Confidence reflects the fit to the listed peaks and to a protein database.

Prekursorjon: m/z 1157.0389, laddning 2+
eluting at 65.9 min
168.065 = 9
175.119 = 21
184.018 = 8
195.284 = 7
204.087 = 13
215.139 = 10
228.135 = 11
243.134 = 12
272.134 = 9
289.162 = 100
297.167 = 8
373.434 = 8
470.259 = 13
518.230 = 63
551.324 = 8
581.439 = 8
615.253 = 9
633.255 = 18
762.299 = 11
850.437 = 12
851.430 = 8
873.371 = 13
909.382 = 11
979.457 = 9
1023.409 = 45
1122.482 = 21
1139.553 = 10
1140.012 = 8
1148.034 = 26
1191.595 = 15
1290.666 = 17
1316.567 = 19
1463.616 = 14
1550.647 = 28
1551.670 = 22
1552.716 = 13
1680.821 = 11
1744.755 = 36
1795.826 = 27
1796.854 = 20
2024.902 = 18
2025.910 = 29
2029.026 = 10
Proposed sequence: EIINVGHSFH(cam)VNFEDNDNR 90%
Mods: carbamidomethylation on H10 | Theoretical neutral mass: 2312.0570 Da | Precursor error: +2.7 ppm | Cleavages seen: 14 of 18 | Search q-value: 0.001 | Protein match: Carbonic anhydrase 1 (CA1, P00915) | Taxon: Homo sapiens | Measured neutral mass: 2312.063 Da | Order not fixed by the main ion series: E1-I2, I3-N4, G6-H7, N16-D17
Labelled peaks: y1 175.119; a2 215.139; int IN 228.135; b2 243.134; y2-17 272.134; y2 289.162; b4 470.259; y4 518.230; b5-18 551.324; y5-18 615.253; y5 633.255; y6 762.299; b8 850.437; y7 909.382; y8 1023.409; y9 1122.482; prec-18^2 1148.034; b10 1191.595; b11 1290.666; y10 1316.567; y11 1463.616; y12 1550.647; b14 1680.821; y14 1744.755; b15 1795.826; b17 2024.902; b17 M+1 2025.910

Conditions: Biological source: Homo sapiens. The peptides result from digestion with trypsin. Source instrument: Q Exactive HF.